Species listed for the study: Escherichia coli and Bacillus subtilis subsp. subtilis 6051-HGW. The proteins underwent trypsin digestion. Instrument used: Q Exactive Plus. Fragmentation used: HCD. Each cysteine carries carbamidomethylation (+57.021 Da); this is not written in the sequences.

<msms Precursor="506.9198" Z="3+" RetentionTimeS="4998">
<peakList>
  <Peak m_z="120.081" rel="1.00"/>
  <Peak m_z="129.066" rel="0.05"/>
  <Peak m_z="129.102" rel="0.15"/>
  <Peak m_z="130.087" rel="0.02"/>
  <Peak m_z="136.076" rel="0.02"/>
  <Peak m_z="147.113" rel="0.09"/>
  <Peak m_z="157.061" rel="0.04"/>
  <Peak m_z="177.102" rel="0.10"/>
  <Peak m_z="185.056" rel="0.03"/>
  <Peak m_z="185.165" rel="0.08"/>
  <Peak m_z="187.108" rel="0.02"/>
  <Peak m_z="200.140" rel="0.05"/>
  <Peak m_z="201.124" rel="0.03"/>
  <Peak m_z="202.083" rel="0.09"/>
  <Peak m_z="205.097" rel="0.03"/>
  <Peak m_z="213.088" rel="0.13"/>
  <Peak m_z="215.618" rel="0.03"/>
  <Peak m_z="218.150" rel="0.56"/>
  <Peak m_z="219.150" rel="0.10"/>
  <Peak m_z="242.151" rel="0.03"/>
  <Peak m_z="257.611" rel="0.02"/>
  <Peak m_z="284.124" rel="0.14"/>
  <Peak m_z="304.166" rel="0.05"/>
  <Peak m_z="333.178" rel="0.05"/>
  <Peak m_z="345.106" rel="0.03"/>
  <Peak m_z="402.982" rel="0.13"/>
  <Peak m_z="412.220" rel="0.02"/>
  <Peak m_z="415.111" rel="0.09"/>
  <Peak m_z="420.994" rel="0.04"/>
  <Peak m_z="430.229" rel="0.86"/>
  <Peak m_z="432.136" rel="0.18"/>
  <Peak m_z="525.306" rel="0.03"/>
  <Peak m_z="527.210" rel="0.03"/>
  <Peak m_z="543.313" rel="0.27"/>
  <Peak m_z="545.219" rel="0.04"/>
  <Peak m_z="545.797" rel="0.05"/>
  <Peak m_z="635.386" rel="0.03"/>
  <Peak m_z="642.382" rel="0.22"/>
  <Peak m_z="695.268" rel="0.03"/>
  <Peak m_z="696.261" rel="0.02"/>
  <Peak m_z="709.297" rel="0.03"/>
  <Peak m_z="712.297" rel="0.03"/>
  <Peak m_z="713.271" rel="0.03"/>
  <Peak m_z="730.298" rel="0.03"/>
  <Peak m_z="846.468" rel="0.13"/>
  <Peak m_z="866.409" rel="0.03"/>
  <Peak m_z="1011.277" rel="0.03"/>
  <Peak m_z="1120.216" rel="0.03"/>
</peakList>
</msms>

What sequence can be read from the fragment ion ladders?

Precursor m/z 506.9198 at 3+ works out to 1517.738 Da neutral mass.

y series, read from the C-terminus, starting from water plus a proton (19.018):
y1 147.113: +128.095 = K
y2 218.150: +71.037 = A
y3 333.178: +115.028 = D
y4 430.229: +97.051 = P
y5 543.313: +113.084 = L/I
y6 642.382: +99.069 = V
y8 846.468: +204.086 = a gap consistent with F + G
Beyond the last y ion, up to the whole peptide (MH+): 672.28 = residues left unassigned

b ions read from the N-terminal end; the starting point is a proton (1.007):
b2 202.083: +201.076 = a gap consistent with N + S
b4 432.136: +230.053 = a gap consistent with D + D
b5 545.219: +113.083 = L/I
b7 730.298: +185.079 = a gap consistent with A + N, or G + Q

Joining the ladders at b 545.219 and y 846.468: 128.07 = Q
Joining the ladders at b 730.298 and y 846.468: 57.01 = G
Joining the ladders at b 730.298 and y 642.382: 147.07 = F

What the steps support is <201.076><230.053>LQGFVLPDAK; they leave the rest open. I and L are not distinguished.

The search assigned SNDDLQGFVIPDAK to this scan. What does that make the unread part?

Gap 201.076 -> SN (201.075)
Gap 230.053 -> DD (230.054)
Its calculated mass is 1517.736 Da, and the precursor gives 1517.738.

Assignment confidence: 99%
Matched peaks: 147.113 (y(1)) | 218.150 (y(2)) | 333.178 (y(3)) | 430.229 (y(4)) | 215.618 (y(4)^2) | 543.313 (y(5)) | 642.382 (y(6)) | 846.468 (y(8)) | 202.083 (b(2)) | 432.136 (b(4)) | 545.219 (b(5)) | 730.298 (b(7)) | 129.102 (y(1)-18) | 130.087 (y(1)-17) | 200.140 (y(2)-18) | 201.124 (y(2)-17) | 412.220 (y(4)-18) | 525.306 (y(5)-18) | 185.056 (b(2)-17) | 415.111 (b(4)-17) | 527.210 (b(5)-18) | 712.297 (b(7)-18) | 713.271 (b(7)-17) | 177.102 (int. GF-28) | 205.097 (int. GF) | 213.088 (int. PD) | 242.151 (int. LQ) | 284.124 (int. PDA) | 304.166 (int. GFV) | 345.106 (int. NDD) | 120.081 (imm. F)